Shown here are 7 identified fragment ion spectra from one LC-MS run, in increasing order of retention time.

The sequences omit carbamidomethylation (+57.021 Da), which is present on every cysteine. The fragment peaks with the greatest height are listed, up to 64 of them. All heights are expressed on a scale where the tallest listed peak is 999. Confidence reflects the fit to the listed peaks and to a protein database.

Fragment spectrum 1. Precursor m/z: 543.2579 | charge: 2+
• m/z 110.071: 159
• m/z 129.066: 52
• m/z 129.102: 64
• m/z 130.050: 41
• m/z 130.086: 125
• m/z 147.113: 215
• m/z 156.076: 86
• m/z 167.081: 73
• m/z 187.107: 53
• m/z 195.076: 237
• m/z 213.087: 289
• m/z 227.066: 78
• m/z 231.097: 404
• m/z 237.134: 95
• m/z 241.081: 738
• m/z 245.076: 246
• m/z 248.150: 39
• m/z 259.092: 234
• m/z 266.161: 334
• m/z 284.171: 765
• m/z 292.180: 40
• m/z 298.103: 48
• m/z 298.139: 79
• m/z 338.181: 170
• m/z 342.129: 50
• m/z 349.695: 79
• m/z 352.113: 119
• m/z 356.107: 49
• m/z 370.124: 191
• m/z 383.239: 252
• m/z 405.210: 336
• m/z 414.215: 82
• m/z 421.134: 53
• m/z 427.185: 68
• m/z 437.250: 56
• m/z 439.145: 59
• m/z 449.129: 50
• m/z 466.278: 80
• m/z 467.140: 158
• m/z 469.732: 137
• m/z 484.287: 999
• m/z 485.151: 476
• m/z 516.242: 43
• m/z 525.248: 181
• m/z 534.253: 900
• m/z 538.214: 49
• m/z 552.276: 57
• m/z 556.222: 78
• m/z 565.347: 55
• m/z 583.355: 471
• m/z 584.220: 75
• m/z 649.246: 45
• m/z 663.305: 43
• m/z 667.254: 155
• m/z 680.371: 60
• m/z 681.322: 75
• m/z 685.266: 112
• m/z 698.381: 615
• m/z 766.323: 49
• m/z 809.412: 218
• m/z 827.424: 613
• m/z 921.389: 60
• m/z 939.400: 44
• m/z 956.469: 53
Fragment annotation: y1 (147.11), y2 (284.17), y3 (383.24), y4 (484.29), y5 (583.36), y5(2+) (292.18), y6 (698.38), y6(2+) (349.70), y7 (827.42), y7(2+) (414.22), y8 (956.47), b2 (259.09), b8 (939.40), y1-18 (129.10), y1-17 (130.09), y2-18 (266.16), y4-18 (466.28), y5-18 (565.35), y6-18 (680.37), y7-18 (809.41), y7-18(2+) (405.21), y8-18(2+) (469.73), b2-18 (241.08), b3-18 (370.12), b4-18 (485.15), b5-18 (584.22), b6-18 (685.27), b8-18 (921.39), a2 (231.10), precursor-18(2+) (534.25), ED-18 internal (227.07), VH internal (237.13), ED internal (245.08), TVH internal (338.18), VTVH internal (437.25), imm H (110.07)
Candidate: EEEDVTVHK
Reliability: 0.99
Could also be: none in contention
Molecular formula: C45H72N12O19; Monoisotopic mass: 1084.5037 Da; Share of listed intensity explained: 80%; Backbone bonds with an ion: 8 of 8; Order not fixed by the main ion series: none

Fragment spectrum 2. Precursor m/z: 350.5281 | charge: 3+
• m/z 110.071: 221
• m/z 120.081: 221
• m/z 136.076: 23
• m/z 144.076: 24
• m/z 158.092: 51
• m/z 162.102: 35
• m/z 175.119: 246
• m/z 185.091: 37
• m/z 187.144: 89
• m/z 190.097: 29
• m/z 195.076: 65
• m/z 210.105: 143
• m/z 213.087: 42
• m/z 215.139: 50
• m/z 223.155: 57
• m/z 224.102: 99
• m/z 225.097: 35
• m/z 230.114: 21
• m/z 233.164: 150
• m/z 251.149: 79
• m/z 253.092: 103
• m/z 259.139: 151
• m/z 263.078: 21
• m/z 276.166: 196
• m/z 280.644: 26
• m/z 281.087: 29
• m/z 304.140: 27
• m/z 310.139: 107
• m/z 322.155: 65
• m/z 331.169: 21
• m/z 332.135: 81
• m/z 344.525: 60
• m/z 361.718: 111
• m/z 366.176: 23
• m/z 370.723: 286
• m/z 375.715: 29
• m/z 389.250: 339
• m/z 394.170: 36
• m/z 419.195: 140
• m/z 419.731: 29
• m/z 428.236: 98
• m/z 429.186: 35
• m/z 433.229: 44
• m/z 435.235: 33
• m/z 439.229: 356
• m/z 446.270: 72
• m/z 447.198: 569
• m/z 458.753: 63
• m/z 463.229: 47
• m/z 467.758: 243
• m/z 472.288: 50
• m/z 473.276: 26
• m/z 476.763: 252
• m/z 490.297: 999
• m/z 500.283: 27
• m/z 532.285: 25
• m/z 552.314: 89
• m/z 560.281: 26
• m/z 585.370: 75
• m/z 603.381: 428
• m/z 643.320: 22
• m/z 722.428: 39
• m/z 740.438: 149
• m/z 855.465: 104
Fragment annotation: y1 (175.12), y2 (276.17), y3 (389.25), y4 (490.30), y5 (603.38), y6 (740.44), y6(2+) (370.72), y7 (855.47), y7(2+) (428.24), y8(2+) (476.76), b3 (310.14), b4 (447.20), b4(2+) (224.10), b5 (560.28), b5(2+) (280.64), b6(2+) (331.17), y1-17 (158.09), y2-17 (259.14), y4-18 (472.29), y4-17 (473.28), y5-18 (585.37), y6-18 (722.43), y6-18(2+) (361.72), y8-18(2+) (467.76), b4-18 (429.19), b6-18 (643.32), a5 (532.29), precursor-18(3+) (344.53), PD-28 internal (185.09), LT-28 internal (187.14), PD internal (213.09), LT internal (215.14), HL-28 internal (223.16), DH-28 internal (225.10), HL internal (251.15), DH internal (253.09), DHL internal (366.18), PDHL internal (463.23), imm H (110.07)
Candidate: PPDHLTITR
Reliability: 0.99
Could also be: none in contention
Molecular formula: C46H76N14O14; Monoisotopic mass: 1048.5665 Da; Share of listed intensity explained: 75%; Backbone bonds with an ion: 8 of 8; Order not fixed by the main ion series: none

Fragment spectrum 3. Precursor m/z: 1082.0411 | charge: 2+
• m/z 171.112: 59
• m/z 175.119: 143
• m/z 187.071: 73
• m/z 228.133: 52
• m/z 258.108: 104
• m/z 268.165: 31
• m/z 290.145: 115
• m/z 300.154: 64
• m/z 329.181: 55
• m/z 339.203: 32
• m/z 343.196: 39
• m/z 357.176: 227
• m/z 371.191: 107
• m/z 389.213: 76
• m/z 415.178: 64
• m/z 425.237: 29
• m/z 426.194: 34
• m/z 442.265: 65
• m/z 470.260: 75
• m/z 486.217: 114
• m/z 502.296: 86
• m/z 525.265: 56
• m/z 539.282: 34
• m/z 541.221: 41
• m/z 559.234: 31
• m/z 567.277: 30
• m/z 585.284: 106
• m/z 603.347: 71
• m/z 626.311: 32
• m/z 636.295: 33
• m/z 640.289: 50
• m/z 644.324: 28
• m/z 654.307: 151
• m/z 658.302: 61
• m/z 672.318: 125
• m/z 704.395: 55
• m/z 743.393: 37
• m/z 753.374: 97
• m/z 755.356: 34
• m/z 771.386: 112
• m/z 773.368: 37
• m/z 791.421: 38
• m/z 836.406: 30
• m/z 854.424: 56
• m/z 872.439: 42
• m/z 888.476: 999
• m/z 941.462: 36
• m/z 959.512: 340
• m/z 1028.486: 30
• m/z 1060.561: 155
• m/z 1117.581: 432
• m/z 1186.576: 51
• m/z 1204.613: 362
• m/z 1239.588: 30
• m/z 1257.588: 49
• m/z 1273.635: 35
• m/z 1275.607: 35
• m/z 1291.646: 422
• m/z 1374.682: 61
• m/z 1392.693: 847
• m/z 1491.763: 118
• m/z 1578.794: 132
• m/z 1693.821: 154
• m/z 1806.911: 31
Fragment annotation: y1 (175.12), y2 (290.15), y3 (389.21), y4 (502.30), y5 (603.35), y6 (704.40), y7 (791.42), y8 (888.48), y9 (959.51), y10 (1060.56), y11 (1117.58), y12 (1204.61), y13 (1291.65), y14 (1392.69), y15 (1491.76), y16 (1578.79), y17 (1693.82), y18 (1806.91), b2 (171.11), b3 (228.13), b4 (357.18), b5 (470.26), b6 (585.28), b7 (672.32), b8 (771.39), b9 (872.44), b14 (1275.61), y13-18 (1273.64), y14-18 (1374.68), b6-18 (567.28), b7-18 (654.31), b8-18 (753.37), b9-18 (854.42), b10-18 (941.46), b11-18 (1028.49), b14-18 (1257.59), a4 (329.18), a5 (442.27), a7 (644.32), a8 (743.39), GE internal (187.07), AGE internal (258.11), GEI internal (300.15), AGEI internal (371.19), GEID internal (415.18)
Candidate: VAGEIDSVTSSGTAPSTTLVDR
Reliability: 0.99
Could also be: none in contention
Molecular formula: C89H151N25O37; Monoisotopic mass: 2162.0703 Da; Share of listed intensity explained: 89%; Backbone bonds with an ion: 20 of 21; Order not fixed by the main ion series: V1-A2

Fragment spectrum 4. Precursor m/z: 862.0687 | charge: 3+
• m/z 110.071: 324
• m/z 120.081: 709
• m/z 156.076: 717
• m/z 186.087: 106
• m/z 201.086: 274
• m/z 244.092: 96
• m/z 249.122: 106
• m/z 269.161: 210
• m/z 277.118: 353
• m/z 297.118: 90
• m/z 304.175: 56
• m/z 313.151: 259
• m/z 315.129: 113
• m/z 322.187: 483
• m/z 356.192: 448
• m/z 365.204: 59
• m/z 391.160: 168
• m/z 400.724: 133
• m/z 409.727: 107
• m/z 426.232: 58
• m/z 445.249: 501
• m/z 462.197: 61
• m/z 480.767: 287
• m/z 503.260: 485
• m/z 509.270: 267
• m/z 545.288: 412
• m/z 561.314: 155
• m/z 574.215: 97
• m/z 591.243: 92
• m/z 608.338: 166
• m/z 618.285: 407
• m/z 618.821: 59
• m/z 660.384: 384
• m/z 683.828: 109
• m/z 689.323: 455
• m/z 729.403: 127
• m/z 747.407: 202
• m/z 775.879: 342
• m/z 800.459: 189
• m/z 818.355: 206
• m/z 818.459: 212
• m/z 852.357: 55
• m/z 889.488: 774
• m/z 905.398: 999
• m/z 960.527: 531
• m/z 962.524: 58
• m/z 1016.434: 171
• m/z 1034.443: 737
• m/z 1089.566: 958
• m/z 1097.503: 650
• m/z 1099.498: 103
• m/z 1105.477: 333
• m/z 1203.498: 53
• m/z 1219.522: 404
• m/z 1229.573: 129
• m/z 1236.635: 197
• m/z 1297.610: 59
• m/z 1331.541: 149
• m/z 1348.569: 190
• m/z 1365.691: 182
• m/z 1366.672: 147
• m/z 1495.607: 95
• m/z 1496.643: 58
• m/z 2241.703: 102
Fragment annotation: y1 (156.08), y2 (269.16), y3 (356.19), y4 (503.26), y5 (618.29), y6 (689.32), y8 (905.40), y9 (1034.44), y10 (1105.48), y11 (1219.52), y12 (1348.57), b3 (322.19), b6 (561.31), b7 (660.38), b8 (747.41), b9 (818.46), b9(2+) (409.73), b10 (889.49), b10(2+) (445.25), b11 (960.53), b11(2+) (480.77), b12 (1089.57), b12(2+) (545.29), b13 (1236.64), b13(2+) (618.82), b14 (1365.69), b16(2+) (775.88), y9-18 (1016.43), y12-17 (1331.54), b3-18 (304.18), b8-18 (729.40), b8-18(2+) (365.20), b9-18(2+) (400.72), NA internal (186.09), AE internal (201.09), EN internal (244.09), EF-28 internal (249.12), EF internal (277.12), ENA-18 internal (297.12), ENA internal (315.13), FEN internal (391.16), PAAVS internal (426.23), FENA internal (462.20), imm H (110.07), imm F (120.08)
Candidate: ALHPAAVSAAAEFENAESEADFSIH
Reliability: 0.99
Could also be: none in contention
Molecular formula: C113H166N30O40; Monoisotopic mass: 2583.1878 Da; Share of listed intensity explained: 83%; Backbone bonds with an ion: 19 of 24; Order not fixed by the main ion series: A1-H3, P4-A6, S18-E19

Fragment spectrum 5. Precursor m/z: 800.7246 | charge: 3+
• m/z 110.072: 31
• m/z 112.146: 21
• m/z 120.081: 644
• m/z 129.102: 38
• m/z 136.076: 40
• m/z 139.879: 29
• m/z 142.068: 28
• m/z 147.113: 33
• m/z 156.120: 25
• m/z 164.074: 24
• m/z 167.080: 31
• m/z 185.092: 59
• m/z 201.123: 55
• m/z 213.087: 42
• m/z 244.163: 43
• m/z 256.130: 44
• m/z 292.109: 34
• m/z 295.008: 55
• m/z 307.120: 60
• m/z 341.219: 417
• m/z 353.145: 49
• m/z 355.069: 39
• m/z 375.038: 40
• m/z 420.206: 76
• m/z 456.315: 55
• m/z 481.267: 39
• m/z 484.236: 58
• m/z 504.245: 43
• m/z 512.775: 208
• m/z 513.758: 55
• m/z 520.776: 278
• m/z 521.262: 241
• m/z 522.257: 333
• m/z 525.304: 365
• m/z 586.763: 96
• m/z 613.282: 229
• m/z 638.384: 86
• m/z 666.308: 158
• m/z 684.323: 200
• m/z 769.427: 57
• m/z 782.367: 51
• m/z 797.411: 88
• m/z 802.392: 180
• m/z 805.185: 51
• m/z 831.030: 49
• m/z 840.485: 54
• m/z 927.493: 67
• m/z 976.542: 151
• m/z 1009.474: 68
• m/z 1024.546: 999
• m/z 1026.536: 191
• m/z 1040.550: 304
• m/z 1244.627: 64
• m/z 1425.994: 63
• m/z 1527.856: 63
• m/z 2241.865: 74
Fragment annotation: y1 (147.11), y2 (244.16), y3 (341.22), y5 (525.30), y6 (638.38), y7 (769.43), y9 (927.49), y10 (1024.55), y10(2+) (512.78), y15(2+) (802.39), b2 (213.09), b5 (484.24), b6 (613.28), b7 (684.32), b8 (797.41), y1-18 (129.10), b4-18 (353.15), b7-18 (666.31), a2 (185.09), PSA internal (256.13), imm F (120.08)
Candidate: PDGTLEALNNM[Oxidation]GFPSAMLPSPPK
Reliability: 0.99
Could also be: none in contention
Molecular formula: C105H166N26O34S2; Monoisotopic mass: 2399.1501 Da; Share of listed intensity explained: 58%; Backbone bonds with an ion: 13 of 22; Order not fixed by the main ion series: P1-D2, G3-L5, N9-F13, S15-A16, P19-S20

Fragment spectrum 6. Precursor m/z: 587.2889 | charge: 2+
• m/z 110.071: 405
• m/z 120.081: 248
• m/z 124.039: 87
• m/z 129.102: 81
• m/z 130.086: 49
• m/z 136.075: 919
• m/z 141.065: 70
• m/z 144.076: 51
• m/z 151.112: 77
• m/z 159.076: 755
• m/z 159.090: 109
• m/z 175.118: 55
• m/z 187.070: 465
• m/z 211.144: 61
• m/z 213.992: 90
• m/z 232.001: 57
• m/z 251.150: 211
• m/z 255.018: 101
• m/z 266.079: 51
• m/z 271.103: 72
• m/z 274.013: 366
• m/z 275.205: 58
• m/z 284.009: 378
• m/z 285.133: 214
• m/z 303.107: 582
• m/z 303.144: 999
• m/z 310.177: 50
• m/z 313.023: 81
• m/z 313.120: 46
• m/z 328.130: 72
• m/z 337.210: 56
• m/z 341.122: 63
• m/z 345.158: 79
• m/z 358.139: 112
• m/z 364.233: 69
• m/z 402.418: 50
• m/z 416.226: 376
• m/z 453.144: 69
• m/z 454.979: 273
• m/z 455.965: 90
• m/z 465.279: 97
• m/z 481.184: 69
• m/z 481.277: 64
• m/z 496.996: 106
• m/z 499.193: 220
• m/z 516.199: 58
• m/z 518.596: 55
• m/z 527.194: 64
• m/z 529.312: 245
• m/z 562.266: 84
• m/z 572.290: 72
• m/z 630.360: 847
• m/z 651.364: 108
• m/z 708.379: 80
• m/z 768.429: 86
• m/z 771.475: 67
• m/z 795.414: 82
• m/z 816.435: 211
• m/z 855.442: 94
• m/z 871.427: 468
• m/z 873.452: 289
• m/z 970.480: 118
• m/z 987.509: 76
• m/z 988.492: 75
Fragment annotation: y2 (303.14), y3 (416.23), y4 (529.31), y5 (630.36), y6 (816.44), y7 (873.45), y8 (987.51), b2 (187.07), b4 (358.14), b8 (871.43), y2-18 (285.13), y7-18 (855.44), y8-17 (970.48), b5-17 (527.19), a2 (159.08), LH internal (251.15), LLH internal (364.23), TLLH internal (465.28), imm H (110.07), imm F (120.08), imm W (159.09)
Candidate: DANGWTLLHF
Reliability: 0.99
Could also be: none in contention
Molecular formula: C55H76N14O15; Monoisotopic mass: 1172.5615 Da; Share of listed intensity explained: 55%; Backbone bonds with an ion: 7 of 9; Order not fixed by the main ion series: D1-A2, H9-F10

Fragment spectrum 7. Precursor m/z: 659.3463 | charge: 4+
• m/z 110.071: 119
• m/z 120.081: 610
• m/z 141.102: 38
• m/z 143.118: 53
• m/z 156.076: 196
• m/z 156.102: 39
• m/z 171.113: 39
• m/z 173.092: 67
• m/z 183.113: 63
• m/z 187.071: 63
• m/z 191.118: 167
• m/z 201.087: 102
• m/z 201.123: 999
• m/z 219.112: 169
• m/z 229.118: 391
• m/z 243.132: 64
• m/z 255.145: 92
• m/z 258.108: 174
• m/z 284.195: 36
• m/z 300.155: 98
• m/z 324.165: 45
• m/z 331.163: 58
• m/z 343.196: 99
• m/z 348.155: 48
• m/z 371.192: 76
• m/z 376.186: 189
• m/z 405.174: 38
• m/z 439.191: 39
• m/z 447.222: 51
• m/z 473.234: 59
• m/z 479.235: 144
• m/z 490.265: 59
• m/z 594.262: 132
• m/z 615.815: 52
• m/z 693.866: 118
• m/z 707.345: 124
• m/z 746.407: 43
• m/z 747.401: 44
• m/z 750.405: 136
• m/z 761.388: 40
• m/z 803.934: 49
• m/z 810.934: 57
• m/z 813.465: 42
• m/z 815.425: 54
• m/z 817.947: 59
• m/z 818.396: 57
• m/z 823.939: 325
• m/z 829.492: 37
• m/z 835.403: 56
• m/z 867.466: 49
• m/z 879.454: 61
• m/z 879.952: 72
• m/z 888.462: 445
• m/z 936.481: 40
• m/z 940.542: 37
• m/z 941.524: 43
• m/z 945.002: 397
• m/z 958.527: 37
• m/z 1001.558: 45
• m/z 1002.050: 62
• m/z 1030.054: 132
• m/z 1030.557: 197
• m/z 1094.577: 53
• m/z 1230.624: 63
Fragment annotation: y1 (156.08), y2 (255.15), y4 (479.24), y5 (594.26), y6 (707.35), y7 (835.40), y11 (1230.62), y11(2+) (615.82), y12(2+) (693.87), y13(2+) (750.41), y14(2+) (823.94), y15(2+) (888.46), y16(2+) (945.00), y18(2+) (1030.05), y19(2+) (1094.58), b2 (229.12), b3 (376.19), b4 (447.22), y8-18(2+) (473.23), y14-17(2+) (815.43), y15-18(2+) (879.45), y15-17(2+) (879.95), y16-17(2+) (936.48), a2 (201.12), GL-28 internal (143.12), GL internal (171.11), AE-28 internal (173.09), EG internal (187.07), FA-28 internal (191.12), AE internal (201.09), FA internal (219.11), LE internal (243.13), AEG internal (258.11), GLL internal (284.20), EGL internal (300.16), SHV internal (324.17), FAE internal (348.16), AEGL internal (371.19), FAEG internal (405.17), DSHV internal (439.19), imm H (110.07), imm F (120.08), y18(2+) 13C (1030.56)
Candidate: DLFAEGLLEFLRPAVQQLDSHVH
Reliability: 0.99
Could also be: none in contention
Molecular formula: C120H184N32O35; Monoisotopic mass: 2633.3602 Da; Share of listed intensity explained: 86%; Backbone bonds with an ion: 16 of 22; Order not fixed by the main ion series: D1-L2, G6-L7, P13-Q16, S20-H21

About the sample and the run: The origin of the sample is Homo sapiens. Tandem mass spectra were obtained by HCD.